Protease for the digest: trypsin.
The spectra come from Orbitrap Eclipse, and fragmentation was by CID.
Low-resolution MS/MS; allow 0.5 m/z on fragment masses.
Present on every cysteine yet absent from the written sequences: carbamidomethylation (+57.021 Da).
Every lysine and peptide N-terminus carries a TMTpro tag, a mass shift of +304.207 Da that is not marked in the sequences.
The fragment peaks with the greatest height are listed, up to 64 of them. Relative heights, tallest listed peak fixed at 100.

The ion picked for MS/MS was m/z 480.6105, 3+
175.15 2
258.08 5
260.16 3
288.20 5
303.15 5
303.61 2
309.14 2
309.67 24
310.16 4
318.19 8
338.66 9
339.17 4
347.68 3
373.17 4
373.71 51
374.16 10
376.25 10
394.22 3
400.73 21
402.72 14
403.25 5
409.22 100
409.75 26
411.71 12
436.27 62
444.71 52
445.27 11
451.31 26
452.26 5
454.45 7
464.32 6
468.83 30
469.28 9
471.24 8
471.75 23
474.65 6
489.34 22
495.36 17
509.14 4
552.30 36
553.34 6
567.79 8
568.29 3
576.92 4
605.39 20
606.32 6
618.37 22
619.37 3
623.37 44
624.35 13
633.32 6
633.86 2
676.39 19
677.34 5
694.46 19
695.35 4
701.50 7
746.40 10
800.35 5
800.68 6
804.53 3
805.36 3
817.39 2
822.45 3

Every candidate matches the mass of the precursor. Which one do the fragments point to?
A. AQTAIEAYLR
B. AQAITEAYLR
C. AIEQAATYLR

Select C (AIEQAATYLR). Ion matches (b and y): 7 for A, 5 for B and 14 for C.

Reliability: 0.99
Assigned peaks: y1 175.15 | y2 288.20 | b3++ 309.67 | y6-H2O++ 338.66 | y6++ 347.68 | b4++ 373.71 | b1 376.25 | y7-H2O++ 402.72 | b5++ 409.22 | y7++ 411.71 | b6++ 444.71 | y3 451.31 | y3 M+1 452.26 | b2 489.34 | b7++ 495.36 | y4 552.30 | y4 M+1 553.34 | b8++ 576.92 | y5-H2O 605.39 | b3 618.37 | b3 M+1 619.37 | y5 623.37 | y5 M+1 624.35 | b9++ 633.32 | y6-H2O 676.39 | y6 694.46 | y6 M+1 695.35 | b4 746.40 | b5 817.39 | y7 822.45